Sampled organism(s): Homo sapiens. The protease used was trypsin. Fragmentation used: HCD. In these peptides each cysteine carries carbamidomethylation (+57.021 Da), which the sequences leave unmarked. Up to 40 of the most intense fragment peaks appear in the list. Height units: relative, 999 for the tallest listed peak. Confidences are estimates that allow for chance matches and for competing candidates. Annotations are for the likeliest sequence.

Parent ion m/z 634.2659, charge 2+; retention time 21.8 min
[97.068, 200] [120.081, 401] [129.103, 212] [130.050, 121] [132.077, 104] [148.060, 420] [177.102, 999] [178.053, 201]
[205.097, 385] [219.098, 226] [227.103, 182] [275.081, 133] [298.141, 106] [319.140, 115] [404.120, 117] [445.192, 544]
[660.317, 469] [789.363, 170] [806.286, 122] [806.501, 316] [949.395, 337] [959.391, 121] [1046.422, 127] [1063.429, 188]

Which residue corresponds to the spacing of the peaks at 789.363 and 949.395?
The residue matching the gap of 160.032 is cysteine (C) with carbamidomethylation, residue mass 160.031.

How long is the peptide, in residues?
Length: 11 residues.

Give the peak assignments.
* 148.06 = y1
* 219.10 = y2
* 445.19 = y4
* 660.32 = y6
* 789.36 = y7
* 949.40 = y8
* 1063.43 = y9
* 205.10 = b2
* 319.14 = b3
* 130.05 = y1-18
* 1046.42 = y9-17
* 177.10 = a2
* 227.10 = int PE
* 275.08 = int NC
* 298.14 = int PEA
* 404.12 = int NCE
* 120.08 = imm(F)

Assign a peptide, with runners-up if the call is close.
GFNCESKPEAE (99%)

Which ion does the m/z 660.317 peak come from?
The ion at m/z 660.317 is y6, corresponding to the last 6 residues (SKPEAE), charge 1+.

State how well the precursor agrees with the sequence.
The deviation from the calculated m/z of 634.2666 is -1.1 ppm.

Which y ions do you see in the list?
y1, y2, y4, y6, y7, y8 and y9.

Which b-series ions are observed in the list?
b2 and b3.